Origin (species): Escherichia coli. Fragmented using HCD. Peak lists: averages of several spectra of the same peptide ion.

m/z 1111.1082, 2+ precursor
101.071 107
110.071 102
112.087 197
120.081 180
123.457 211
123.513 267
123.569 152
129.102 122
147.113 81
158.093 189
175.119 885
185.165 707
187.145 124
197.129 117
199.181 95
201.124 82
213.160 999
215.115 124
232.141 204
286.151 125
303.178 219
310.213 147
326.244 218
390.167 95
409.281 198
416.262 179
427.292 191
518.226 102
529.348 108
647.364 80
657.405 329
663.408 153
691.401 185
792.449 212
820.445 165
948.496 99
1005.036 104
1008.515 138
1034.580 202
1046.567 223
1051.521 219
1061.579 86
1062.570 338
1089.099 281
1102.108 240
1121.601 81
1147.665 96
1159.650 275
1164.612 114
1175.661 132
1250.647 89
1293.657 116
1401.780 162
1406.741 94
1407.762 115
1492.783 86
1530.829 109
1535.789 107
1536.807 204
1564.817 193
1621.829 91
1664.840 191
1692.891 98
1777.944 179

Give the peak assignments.
175.119: y1
232.141: y2
303.178: y3
416.262: y4
529.348: y5
657.405: y6
1046.567: y9
1159.650: y10
1401.780: y12
1530.829: y13
948.496: y16++
1005.036: y17++
1061.579: y18++
213.160: b2
326.244: b3
427.292: b4
691.401: b6
820.445: b7
1062.570: b9
1175.661: b10
1564.817: b13
1692.891: b14
158.093: y1-NH3
215.115: y2-NH3
286.151: y3-NH3
409.281: b4-H2O
185.165: a2
663.408: a6
792.449: a7
1034.580: a9
1147.665: a10
1536.807: a13
1102.108: prec-H2O++
390.167: PYE internal
518.226: PYEQ internal
101.071: imm. Q
112.087: imm. R-NH3

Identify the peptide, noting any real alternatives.
VLLTLEELELPYEQILAGR plus a sodium ion in place of a proton (+21.982 Da), site not determined
Est. probability: 99%
Could also be: none

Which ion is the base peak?
m/z 213.160 is b2: the first 2 residues (VL), charge 1+.

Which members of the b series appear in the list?
b2, b3, b4, b6, b7, b9, b10, b13 and b14.

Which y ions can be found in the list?
y1, y2, y3, y4, y5, y6, y9, y10, y12, y13, y16, y17 and y18.

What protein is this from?
Glutathione S-transferase GstB (gstB, P0ACA7), residues 16 to 34.